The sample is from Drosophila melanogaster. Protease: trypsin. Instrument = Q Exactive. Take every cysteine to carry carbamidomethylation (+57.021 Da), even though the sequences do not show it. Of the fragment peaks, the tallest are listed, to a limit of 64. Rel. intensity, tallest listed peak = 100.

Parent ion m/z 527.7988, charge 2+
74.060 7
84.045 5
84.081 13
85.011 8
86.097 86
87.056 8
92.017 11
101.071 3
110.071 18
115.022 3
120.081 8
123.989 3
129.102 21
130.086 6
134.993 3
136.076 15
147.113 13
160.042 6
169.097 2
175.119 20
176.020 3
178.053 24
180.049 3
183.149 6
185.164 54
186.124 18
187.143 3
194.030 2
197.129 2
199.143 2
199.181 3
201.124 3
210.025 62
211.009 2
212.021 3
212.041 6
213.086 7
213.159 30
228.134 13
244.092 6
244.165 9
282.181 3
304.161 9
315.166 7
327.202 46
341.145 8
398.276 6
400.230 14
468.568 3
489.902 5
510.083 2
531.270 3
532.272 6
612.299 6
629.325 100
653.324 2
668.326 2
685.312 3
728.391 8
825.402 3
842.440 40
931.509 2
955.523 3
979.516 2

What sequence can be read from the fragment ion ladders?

Given a precursor m/z of 527.7988 and a charge of 2+, the neutral mass equals 1053.583 Da.

y series from the C-terminal end, starting value H2O + H+ (19.018):
y1 175.119: +156.101 = R
y2 304.161: +129.042 = E
y4 532.272: +228.111 = a gap that may be D + L/I, or E + V, or M + P (this step gives no order)
y5 629.325: +97.053 = P
y6 728.391: +99.066 = V
y7 842.440: +114.049 = N
y8 955.523: +113.083 = L/I
From the final y ion to the whole peptide (MH+): 99.07 = V

Start at 1.007 (a proton) and follow the b series from the N-terminus:
b2 213.159: +212.152 = a gap that may be L/I + V (this step gives no order)
b3 327.202: +114.043 = N

Sequence with mass gaps: VLNVP<gap 228.111>ER. Leu and Ile weigh the same, so both are written L.

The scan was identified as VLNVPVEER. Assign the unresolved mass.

228.111: VE, 228.111 by calculation
Whole peptide: calculated 1053.582 Da, measured 1053.583.

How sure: 99%
Fragment annotation:
175.119: y1
304.161: y2
532.272: y4
629.325: y5
315.166: y5 2+
728.391: y6
842.440: y7
955.523: y8
213.159: b2
327.202: b3
612.299: y5-NH3
825.402: y7-NH3
185.164: a2
197.129: internal VP
228.134: internal LN
84.045: E-H2O immonium
86.097: L/I immonium
87.056: N immonium